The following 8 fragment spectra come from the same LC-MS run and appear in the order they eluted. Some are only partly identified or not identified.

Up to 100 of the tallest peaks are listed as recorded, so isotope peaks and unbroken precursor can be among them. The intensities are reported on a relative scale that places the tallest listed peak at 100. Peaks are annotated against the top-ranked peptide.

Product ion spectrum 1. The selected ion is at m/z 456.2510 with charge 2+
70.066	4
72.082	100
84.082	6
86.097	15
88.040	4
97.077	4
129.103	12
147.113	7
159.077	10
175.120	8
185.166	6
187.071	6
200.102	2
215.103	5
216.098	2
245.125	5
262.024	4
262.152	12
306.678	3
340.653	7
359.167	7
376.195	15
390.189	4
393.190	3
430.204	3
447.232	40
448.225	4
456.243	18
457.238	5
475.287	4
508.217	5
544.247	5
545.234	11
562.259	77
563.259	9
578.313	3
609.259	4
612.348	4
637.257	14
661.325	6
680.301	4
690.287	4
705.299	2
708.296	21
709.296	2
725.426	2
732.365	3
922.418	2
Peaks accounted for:
86.097 L/I immonium
129.103 y1-18
159.077 a2
147.113 y1
187.071 b2
84.082 K-17 immonium
612.348 y5
475.287 y4
306.678 y5^2+
725.426 y6
Candidate sequences:
#1 GEIHSQIK [90%]
Modified residues: none | Backbone bonds with an ion: 4 of 7 | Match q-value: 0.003 | Protein's organism: Plasmodium falciparum

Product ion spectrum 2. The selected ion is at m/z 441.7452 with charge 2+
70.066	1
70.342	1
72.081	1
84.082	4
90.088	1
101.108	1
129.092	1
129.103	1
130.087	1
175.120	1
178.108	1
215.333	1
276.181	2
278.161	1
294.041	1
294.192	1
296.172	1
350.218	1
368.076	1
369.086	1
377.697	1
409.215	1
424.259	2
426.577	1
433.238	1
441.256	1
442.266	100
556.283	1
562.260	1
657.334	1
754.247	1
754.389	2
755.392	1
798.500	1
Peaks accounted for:
84.082 K-17 immonium
754.389 y6
657.334 y5
70.066 P immonium
755.392 y6 M+1
433.238 parent-17^2+
377.697 y6^2+
175.120 y1
556.283 y4
409.215 y3
101.108 a1
Candidate sequences:
#1 KPTFYAR [99%]
Modified residues: none | Backbone bonds with an ion: 5 of 6 | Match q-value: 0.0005 | Protein's organism: Plasmodium falciparum

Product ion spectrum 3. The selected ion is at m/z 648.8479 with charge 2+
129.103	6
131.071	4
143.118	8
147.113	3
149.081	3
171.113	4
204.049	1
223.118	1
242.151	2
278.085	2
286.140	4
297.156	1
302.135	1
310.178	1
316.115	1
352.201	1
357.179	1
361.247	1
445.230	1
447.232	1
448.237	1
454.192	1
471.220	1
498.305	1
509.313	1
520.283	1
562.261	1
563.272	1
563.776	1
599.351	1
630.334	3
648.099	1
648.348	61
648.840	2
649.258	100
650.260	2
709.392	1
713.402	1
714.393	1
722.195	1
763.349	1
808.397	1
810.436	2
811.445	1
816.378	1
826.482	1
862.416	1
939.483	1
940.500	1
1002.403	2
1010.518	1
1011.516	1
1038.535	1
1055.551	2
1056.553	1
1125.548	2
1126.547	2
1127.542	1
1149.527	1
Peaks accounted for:
129.103 y1-18
147.113 y1
242.151 b2
1055.551 y9
357.179 b3
1056.553 y9 M+1
713.402 y6
361.247 y3
826.482 y7
498.305 y4
471.220 b4
599.351 y5
1038.535 y9-17
454.192 b4-17
Candidate sequences:
#1 LQDNINTHLTK [99%]
Modified residues: none | Backbone bonds with an ion: 8 of 10 | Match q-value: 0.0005 | Protein's organism: Plasmodium falciparum

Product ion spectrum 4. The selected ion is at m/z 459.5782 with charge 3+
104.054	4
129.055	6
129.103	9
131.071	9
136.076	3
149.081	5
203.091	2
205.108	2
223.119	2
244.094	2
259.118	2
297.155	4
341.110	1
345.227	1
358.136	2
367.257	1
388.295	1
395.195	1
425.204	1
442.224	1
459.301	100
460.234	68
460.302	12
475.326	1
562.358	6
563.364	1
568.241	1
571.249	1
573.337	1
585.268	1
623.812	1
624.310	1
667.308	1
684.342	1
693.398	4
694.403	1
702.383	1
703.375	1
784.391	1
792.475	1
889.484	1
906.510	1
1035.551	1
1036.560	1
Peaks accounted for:
129.103 y1-18
562.358 y5
104.054 M immonium
693.398 y6
358.136 int NNE
563.364 y5 M+1
906.510 y8
694.403 y6 M+1
475.326 y4
585.268 b5
623.812 y11-17^2+
684.342 b6
667.308 b6-17
624.310 y11-17^2+ M+1
388.295 y3
792.475 y7
568.241 b5-17
1035.551 y9
889.484 y8-17
1036.560 y9 M+1
Candidate sequences:
#1 LNNENVMSSLKK [99%]
Modified residues: none | Backbone bonds with an ion: 7 of 11 | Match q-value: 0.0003 | Protein's organism: Plasmodium falciparum

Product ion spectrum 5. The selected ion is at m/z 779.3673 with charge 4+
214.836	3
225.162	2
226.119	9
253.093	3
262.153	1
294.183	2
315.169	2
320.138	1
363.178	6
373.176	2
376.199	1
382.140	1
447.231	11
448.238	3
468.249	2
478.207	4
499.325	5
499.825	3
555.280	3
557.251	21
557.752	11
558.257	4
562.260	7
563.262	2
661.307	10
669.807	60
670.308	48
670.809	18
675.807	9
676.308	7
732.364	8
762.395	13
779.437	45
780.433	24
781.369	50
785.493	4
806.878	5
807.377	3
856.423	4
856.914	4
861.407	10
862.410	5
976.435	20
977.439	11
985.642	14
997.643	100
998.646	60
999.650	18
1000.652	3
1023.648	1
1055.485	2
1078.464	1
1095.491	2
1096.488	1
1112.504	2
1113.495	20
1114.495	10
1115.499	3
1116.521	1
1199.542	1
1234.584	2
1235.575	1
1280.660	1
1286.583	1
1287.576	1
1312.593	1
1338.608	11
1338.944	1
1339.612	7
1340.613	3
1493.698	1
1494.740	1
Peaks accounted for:
806.878 b15-18^2+
856.914 b16-17^2+
856.423 b16-18^2+
807.377 b15-18^2+ M+1
555.280 y5
294.183 y2
468.249 y4
1112.504 y11
1234.584 b11
1095.491 y11-17
1055.485 y10
1096.488 y11-17 M+1
1286.583 y13
1287.576 y13 M+1
1199.542 y12
Candidate sequences:
#1 NSYNNRPSTSIHSATVVSSGGNNNTSSSFK [60%]

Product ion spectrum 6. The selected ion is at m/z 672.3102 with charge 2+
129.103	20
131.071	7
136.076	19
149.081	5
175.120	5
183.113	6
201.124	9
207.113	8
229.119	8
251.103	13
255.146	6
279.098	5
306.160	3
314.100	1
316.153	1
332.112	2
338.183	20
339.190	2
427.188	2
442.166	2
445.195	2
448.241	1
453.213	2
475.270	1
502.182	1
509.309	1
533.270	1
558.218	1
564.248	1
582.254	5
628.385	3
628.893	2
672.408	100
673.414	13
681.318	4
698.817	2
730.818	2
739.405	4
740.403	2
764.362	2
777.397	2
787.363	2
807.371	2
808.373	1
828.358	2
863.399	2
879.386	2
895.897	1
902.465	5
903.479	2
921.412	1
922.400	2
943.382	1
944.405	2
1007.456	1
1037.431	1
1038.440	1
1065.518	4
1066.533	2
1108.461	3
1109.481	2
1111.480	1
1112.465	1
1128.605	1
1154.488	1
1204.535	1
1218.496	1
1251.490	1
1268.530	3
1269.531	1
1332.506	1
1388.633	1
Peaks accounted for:
129.103 y1-18
136.076 Y immonium
251.103 a2
902.465 y7
279.098 b2
739.405 y6
1065.518 y8
442.166 b3
740.403 y6 M+1
533.270 y8^2+
509.309 y4
Candidate sequences:
#1 DYYYTESFKK [90%]
Modified residues: none | Backbone bonds with an ion: 4 of 9 | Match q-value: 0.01 | Protein's organism: Plasmodium falciparum

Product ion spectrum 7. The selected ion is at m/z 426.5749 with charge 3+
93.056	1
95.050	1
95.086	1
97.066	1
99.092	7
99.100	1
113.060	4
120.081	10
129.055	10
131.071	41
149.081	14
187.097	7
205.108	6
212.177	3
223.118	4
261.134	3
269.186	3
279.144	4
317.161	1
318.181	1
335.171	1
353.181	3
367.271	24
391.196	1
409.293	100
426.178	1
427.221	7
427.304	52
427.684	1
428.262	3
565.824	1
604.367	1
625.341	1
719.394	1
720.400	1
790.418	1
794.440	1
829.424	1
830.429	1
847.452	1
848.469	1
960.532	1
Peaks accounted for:
120.081 F immonium
847.452 y7
604.367 y5
719.394 y6
565.824 y10^2+
720.400 y6 M+1
318.181 b3
830.429 y7-17
960.532 y8
Candidate sequences:
#1 FGLLQDSEKLK [60%]

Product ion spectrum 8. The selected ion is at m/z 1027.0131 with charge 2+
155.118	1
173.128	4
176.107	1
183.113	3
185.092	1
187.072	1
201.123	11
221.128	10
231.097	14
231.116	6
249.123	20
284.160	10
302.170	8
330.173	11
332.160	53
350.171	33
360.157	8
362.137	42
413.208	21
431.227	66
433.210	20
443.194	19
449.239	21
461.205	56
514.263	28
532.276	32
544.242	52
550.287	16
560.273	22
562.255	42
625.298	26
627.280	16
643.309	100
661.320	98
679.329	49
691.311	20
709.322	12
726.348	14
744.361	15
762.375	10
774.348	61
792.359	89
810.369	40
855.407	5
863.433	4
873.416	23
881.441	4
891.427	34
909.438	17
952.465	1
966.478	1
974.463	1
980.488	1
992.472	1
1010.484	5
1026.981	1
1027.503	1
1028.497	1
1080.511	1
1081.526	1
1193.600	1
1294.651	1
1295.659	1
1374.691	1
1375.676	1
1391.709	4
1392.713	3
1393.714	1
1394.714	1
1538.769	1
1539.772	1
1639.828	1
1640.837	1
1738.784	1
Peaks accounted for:
1391.709 y11
1392.713 y11 M+1
1393.714 y11 M+2
1080.511 y8
187.072 b2
1538.769 y12
952.465 y7
1539.772 y12 M+1
1295.659 y10 M+1
1374.691 y11-17
1294.651 y10
1640.837 y13 M+1
1193.600 y9
1639.828 y13
1394.714 y11 M+3
Candidate sequences:
#1 GELNTFPTLQQNQMYIR [60%]

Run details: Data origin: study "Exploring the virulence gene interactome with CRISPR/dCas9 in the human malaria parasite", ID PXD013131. organism=Plasmodium falciparum 3D7. Experimental condition: strain: 3D7. enzyme=trypsin. The fragmentation method was HCD, and the measurements were made on Q Exactive HF-X.